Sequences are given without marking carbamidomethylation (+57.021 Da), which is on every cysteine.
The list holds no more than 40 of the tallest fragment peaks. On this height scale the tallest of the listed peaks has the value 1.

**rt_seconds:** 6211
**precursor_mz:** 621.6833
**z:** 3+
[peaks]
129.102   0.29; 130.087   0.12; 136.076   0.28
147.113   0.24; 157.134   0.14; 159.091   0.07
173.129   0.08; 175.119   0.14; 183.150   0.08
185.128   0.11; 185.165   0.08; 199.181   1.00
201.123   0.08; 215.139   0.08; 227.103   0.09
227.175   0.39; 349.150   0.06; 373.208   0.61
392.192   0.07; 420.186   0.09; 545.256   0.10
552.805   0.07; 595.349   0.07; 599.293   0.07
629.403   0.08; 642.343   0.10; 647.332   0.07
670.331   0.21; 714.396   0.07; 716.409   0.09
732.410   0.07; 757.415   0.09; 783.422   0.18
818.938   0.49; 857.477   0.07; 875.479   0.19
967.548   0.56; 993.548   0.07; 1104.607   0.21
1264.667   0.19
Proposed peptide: LLASNFLHPILVGDPEK [confident, 99%]
Theoretical neutral mass: 1862.0302 Da
Precursor mass error: -1.1 ppm
Explained intensity: 72%
Bonds covered: 10 of 16
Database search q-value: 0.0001
Precursor neutral mass: 1862.028 Da
Stretches of unproven order: S4-L7, L11-V12, G13-D14, P15-E16
Fragment ions: y1 147.113, y3 373.208, y5 545.256, y7 757.415, y9 967.548, y10 1104.607, y10++ 552.805, y14++ 783.422, y15++ 818.938, y16++ 875.479, b2 227.175, b9 993.548, y1-H2O 129.102, y1-NH3 130.087, a2 199.181, internal LA-CO 157.134, internal LA 185.128, internal PE 227.103, internal SNF 349.150, internal ASNF 420.186, internal PILVGD 595.349

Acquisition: Digest: trypsin.